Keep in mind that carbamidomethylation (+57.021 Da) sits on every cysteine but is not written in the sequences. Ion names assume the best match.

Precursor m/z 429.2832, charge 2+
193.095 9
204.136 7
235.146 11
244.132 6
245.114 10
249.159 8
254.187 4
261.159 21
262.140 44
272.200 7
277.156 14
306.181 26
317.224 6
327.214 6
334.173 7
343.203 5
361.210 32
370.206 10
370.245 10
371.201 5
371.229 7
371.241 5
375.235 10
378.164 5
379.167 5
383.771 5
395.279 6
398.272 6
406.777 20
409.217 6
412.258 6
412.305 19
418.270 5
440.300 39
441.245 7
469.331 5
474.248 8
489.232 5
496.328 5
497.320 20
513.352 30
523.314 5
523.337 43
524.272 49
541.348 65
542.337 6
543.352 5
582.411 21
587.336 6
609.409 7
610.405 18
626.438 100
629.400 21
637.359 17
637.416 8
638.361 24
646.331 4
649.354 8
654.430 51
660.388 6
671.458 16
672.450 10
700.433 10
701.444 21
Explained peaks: no ion series assigned
Proposed peptide: not identified
Observed mass: 856.552 Da

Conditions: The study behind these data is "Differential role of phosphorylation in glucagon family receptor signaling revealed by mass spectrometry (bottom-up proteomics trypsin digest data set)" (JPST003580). The material is from Homo sapiens. Recorded for this sample: strain: FreeStyle 293-F; material: cells; treatment: vehicle (DMSO); time: 10 min. The peptides result from digestion with trypsin.